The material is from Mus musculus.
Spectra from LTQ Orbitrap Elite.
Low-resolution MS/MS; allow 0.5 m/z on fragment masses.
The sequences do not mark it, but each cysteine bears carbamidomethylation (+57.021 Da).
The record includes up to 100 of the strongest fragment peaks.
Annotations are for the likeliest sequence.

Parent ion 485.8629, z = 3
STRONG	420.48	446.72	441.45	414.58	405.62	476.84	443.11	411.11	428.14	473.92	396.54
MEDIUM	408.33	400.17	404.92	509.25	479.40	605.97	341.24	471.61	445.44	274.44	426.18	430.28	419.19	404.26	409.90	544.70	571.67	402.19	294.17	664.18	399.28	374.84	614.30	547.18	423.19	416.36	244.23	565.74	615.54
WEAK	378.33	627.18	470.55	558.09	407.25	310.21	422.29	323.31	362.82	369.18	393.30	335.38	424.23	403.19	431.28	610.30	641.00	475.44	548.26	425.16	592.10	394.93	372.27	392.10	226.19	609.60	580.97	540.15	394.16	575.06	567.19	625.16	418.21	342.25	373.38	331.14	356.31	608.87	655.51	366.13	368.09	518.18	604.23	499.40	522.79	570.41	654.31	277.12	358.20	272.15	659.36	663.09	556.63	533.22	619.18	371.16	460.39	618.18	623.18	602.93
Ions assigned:
y4+: 420.48
b3+ +FVS[Phospho]: 414.58
Best hit: FVS[Phospho]SGSGGGYGGGMR (prob. 0.55); alternatively FVSS[Phospho]GSGGGYGGGMR (prob. 0.25); alternatively FVSSGS[Phospho]GGGYGGGMR (prob. 0.10)
The peaks do not settle the modification site.